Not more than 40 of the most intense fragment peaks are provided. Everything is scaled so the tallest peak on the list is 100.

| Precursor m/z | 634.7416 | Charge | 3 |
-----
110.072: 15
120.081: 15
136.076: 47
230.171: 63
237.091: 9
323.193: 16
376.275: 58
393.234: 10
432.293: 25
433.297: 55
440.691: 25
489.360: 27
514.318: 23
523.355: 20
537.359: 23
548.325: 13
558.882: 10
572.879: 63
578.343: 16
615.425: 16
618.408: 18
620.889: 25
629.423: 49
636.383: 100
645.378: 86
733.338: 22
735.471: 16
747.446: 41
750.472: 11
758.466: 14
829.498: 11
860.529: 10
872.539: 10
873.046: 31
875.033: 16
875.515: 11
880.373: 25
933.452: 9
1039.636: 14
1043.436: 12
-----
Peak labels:
376.275	y1
433.297	y2
548.325	y3
645.378	y4
323.193	y4++
758.466	y5
829.498	y6
1039.636	y8
393.234	b1
432.293	b3++
537.359	b5++
572.879	b6++
629.423	b7++
136.076	imm Y
230.171	whole tag
Possible peptides:
1) [TMT6plex]-YIK[TMT6plex]PIALPDGK[TMT6plex]	99%
PTMs: a TMT 6/10/11-plex tag on the N-terminus, a TMT 6/10/11-plex tag on K3 and a TMT 6/10/11-plex tag on K11 | Formula: C82[13C]12H155N16[15N]3O21 | Calculated monoisotopic mass: 1901.1959 Da | Error: +3.7 ppm | Matched intensity: 51% | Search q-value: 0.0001 | Protein match: Double zinc ribbon and ankyrin repeat-containing protein 1 (Dzank1, D4A039) | Taxon: Rattus norvegicus | Order not shown by the fragments: I2-K3, P4-I5

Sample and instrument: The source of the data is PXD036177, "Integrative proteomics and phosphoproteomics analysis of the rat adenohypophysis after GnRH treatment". The biological material was derived from Rattus norvegicus. Experimental condition: material: adenohypophysis; multiplexed conditions: negative control and GnRH (gonadorelin) treated. Enzymatic digestion was performed using trypsin. Fragment spectra were generated by HCD and measured on Q Exactive HF.